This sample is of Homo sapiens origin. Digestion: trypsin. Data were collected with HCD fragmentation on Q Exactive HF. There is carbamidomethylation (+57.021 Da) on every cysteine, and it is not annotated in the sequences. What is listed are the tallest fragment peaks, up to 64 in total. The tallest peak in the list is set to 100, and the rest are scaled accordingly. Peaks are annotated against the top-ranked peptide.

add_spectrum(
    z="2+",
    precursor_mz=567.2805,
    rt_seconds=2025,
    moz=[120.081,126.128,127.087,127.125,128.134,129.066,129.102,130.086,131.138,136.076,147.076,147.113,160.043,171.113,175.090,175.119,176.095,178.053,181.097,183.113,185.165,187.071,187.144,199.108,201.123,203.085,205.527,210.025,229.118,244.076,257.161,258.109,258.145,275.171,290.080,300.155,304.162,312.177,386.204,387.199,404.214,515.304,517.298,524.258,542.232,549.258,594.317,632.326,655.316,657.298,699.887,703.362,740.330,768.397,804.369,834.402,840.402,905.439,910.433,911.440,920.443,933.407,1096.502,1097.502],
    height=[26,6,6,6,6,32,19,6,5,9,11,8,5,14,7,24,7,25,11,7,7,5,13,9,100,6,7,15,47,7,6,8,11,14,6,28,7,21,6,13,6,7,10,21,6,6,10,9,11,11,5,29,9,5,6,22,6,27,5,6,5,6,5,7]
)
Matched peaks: 129.102 y1-18, 130.086 y1-17, 147.113 y1, 201.123 a2, 229.118 b2, 257.161 y2-18, 258.145 y2-17, 275.171 y2, 300.155 b3, 386.204 y3-18, 404.214 y3, 517.298 y4, 632.326 y5, 703.362 y6, 834.402 y7, 905.439 y8
First choice: DLAMADLEQK
ID confidence: very high, 99%
Could also be: none close
Calculated monoisotopic mass: 1132.5434 Da; Precursor error: +2.7 ppm; Intensity explained: 43%; Cleavages seen: 8 of 9; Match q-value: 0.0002; Protein match: TNF receptor-associated factor 2 (TRAF2, Q12933); Location: 332-341; Species: Homo sapiens; Observed mass: 1132.546 Da; Order not shown by the fragments: D1-L2